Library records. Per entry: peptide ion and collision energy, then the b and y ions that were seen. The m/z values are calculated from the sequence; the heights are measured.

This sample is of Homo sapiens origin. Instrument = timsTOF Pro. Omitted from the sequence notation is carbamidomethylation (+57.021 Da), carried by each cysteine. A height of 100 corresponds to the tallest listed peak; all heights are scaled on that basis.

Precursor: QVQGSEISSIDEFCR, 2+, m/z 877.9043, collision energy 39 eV
-----
611.261  100 <y4>
1126.520  90 <y9>
839.372  79 <y6>
356.193  63 <b3>
726.288  60 <y5>
482.218  58 <y3>
926.404  55 <y7>
629.289  48 <b6>
1013.436  47 <y8>
335.150  46 <y2>
1255.562  37 <y10>
1399.616  35 <y12>
742.373  30 <b7>
500.246  28 <b5>
1342.594  27 <y11>
1527.674  13 <y13>
-----

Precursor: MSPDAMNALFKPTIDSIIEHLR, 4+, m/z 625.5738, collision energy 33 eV
-----
434.256  100 <y7++>
867.505  84 <y7>
491.769  82 <y8++>
647.362  78 <y11++>
934.025  75 <y16++>
711.409  72 <y12++>
784.943  56 <y13++>
502.197  51 <b5>
425.262  48 <y3>
860.408  47 <b16++>
1092.578  47 <y19++>
554.305  45 <y4>
1293.716  40 <y11>
818.317  39 <b8>
1196.663  35 <y10>
1035.064  32 <y18++>
667.389  27 <y5>
780.473  27 <y6>
-----

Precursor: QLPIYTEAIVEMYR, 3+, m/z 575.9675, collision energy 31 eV
-----
598.265  100 <y4>
1111.545  100 <y9>
810.418  95 <y6>
881.455  94 <y7>
916.477  81 <b8>
469.223  70 <y3>
697.334  70 <y5>
615.350  67 <b5>
339.203  65 <b3>
845.440  50 <b7>
1387.693  27 <y11>
452.287  25 <b4>
-----

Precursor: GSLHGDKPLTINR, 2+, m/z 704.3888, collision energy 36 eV
-----
1013.574  100 <y9>
452.225  80 <b5>
395.204  73 <b4>
713.430  72 <y6>
567.252  66 <b6>
503.294  49 <y4>
841.525  41 <y7>
695.347  38 <b7>
956.552  38 <y8>
1233.659  33 <b12>
1150.633  13 <y10>
-----

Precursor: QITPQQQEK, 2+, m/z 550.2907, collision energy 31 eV
-----
660.331  100 <y5>
858.432  93 <y7>
757.384  66 <y6>
343.198  53 <b3>
532.273  29 <y4>
-----

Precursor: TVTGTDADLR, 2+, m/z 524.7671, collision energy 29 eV
-----
589.294  100 <y5>
761.331  61 <b8>
646.304  54 <b7>
302.171  53 <b3>
575.267  50 <b6>
690.342  47 <y6>
947.479  38 <y9>
359.193  33 <b4>
747.363  25 <y7>
-----

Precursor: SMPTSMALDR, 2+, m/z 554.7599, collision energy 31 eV
-----
793.387  100 <y7>
692.340  94 <y6>
605.308  79 <y5>
635.253  67 <b6>
890.440  46 <y8>
417.180  40 <b4>
-----

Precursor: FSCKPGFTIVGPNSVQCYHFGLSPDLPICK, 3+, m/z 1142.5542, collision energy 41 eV
-----
1192.551  100 <b21++>
1090.506  78 <b19++>
523.233  70 <b4>
1194.577  66 <y21++>
569.292  64 <b10++>
842.444  62 <y7>
517.280  61 <y4>
1137.576  60 <b10>
824.376  58 <b7>
745.391  56 <y6>
630.364  54 <y5>
1038.508  51 <b9>
1452.215  51 <y26++>
1164.040  47 <b20++>
1194.598  38 <b11>
1383.709  37 <y12>
1145.043  15 <y20++>
-----